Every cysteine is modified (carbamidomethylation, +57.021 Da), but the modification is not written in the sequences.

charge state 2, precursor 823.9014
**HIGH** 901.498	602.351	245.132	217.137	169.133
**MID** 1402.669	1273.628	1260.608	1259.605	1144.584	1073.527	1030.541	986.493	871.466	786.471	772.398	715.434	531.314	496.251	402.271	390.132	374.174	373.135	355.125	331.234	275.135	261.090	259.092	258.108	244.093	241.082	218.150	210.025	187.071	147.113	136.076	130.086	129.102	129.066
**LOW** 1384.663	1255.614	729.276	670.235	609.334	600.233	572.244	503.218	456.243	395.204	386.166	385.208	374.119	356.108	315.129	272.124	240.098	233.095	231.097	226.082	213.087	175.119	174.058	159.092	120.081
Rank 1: LMEENEDAIAEALAK - 99%
Modifications: none
Molecular formula: C69H115N17O27S
Calculated mass: 1645.7869 Da
Error: +0.8 ppm
Intensity explained: 67%
Backbone bonds with an ion: 13 of 14
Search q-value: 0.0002
Measured neutral mass: 1645.788 Da
Order not shown by the fragments: L1-M2
Fragment assignments:
| m/z | ion |
|---|---|
| 129.102 | y1-18 |
| 130.086 | y1-17 |
| 147.113 | y1 |
| 187.071 | internal-DA |
| 217.137 | a2 |
| 218.150 | y2 |
| 226.082 | internal-EN-18 |
| 231.097 | internal-EE-28 |
| 233.095 | internal-ME-28 |
| 241.082 | internal-EE-18 |
| 244.093 | internal-EN |
| 245.132 | b2 |
| 259.092 | internal-EE |
| 261.090 | internal-ME |
| 272.124 | internal-AEA |
| 331.234 | y3 |
| 355.125 | internal-EEN-18 |
| 373.135 | internal-EEN |
| 374.174 | b3 |
| 385.208 | internal-AIAE |
| 390.132 | internal-MEE |
| 402.271 | y4 |
| 503.218 | b4 |
| 531.314 | y5 |
| 600.233 | b5-17 |
| 602.351 | y6 |
| 715.434 | y7 |
| 729.276 | b6-17 |
| 786.471 | y8 |
| 901.498 | y9 |
| 1030.541 | y10 |
| 1144.584 | y11 |
| 1255.614 | y12-18 |
| 1273.628 | y12 |
| 1384.663 | y13-18 |
| 1402.669 | y13 |

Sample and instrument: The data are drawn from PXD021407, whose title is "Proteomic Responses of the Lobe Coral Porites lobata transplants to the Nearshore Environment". The sample was obtained from Porites lobata. Recorded for this sample: material: coral fragment; extract: host S9 post-mitochondrial protein fraction, tryptic digest. Enzyme: trypsin. Acquisition: HCD on Q Exactive.